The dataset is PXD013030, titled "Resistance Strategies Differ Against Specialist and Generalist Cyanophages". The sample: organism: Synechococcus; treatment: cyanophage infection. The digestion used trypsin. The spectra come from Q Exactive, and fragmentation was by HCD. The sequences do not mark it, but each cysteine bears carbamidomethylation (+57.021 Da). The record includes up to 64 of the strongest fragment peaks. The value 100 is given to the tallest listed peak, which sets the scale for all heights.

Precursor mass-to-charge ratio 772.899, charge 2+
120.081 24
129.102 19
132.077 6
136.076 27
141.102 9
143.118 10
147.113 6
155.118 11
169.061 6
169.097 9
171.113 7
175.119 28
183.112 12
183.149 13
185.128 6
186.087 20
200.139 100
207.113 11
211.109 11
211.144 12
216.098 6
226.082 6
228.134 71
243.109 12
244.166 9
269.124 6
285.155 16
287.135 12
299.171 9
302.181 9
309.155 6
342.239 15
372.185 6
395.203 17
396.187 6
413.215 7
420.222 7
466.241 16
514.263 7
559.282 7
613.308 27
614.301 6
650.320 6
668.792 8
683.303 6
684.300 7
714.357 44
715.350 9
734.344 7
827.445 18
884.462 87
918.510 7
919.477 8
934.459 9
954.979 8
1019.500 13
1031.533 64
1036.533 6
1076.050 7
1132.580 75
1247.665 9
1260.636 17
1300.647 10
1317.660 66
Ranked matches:
1) NLGQTFGLTFAGYR, probability 99%
Formula: C71H105N19O20; Matched intensity: 70%; Bonds covered: 11 of 13; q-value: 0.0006; Precursor neutral mass: 1543.783 Da; Residues whose order the peaks leave open: N1-L2, G12-Y13
Explained peaks:
120.081 → Imm-F
136.076 → Imm-Y
143.118 → int LG-CO
171.113 → int LG
175.119 → y1
186.087 → int GQ
200.139 → a2
211.109 → b2-NH3
228.134 → b2
269.124 → int GQT-H2O
285.155 → b3
287.135 → int GQT
299.171 → int LGQ
395.203 → y3
396.187 → b4-NH3
413.215 → b4
466.241 → y4
514.263 → b5
613.308 → y5
714.357 → y6
827.445 → y7
884.462 → y8
1031.533 → y9
1132.580 → y10
1260.636 → y11
1317.660 → y12